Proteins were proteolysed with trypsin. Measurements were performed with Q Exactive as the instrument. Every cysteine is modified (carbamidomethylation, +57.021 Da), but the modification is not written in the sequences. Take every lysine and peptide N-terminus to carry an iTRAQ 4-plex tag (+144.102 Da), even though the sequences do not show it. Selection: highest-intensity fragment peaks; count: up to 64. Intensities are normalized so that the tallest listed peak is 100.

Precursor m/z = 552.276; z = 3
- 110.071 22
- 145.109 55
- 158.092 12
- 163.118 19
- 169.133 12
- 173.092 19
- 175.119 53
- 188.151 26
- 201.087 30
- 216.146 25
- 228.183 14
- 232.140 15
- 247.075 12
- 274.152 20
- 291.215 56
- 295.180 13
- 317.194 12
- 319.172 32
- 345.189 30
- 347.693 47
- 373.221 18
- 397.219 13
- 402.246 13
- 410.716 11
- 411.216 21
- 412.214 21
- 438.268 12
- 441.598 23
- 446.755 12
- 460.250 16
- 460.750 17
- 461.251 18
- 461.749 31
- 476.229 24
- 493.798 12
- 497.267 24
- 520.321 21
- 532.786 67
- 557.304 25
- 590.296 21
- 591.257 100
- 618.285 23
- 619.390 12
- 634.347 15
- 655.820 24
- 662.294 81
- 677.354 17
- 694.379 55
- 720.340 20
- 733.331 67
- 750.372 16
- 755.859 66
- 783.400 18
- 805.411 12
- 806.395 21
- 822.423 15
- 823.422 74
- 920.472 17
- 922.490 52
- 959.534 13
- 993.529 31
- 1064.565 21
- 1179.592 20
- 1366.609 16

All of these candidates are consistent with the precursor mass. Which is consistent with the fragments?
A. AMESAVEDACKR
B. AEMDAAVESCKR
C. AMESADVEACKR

Answer: B
Matched b and y ions: 6 for A, 21 for B and 6 for C.

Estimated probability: 0.99
Fragment matches: 175.12: y1, 694.38: y4, 347.69: y4^2, 823.42: y5, 412.21: y5^2, 922.49: y6, 461.75: y6^2, 993.53: y7, 497.27: y7^2, 1064.57: y8, 532.79: y8^2, 1179.59: y9, 590.30: y9^2, 655.82: y10^2, 720.34: y11^2, 216.15: b1, 345.19: b2, 476.23: b3, 591.26: b4, 662.29: b5, 733.33: b6, 158.09: y1-NH3, 677.35: y4-NH3, 805.41: y5-H2O, 806.40: y5-NH3, 188.15: a1, 317.19: a2, 247.08: internal MD, 145.11: tag ion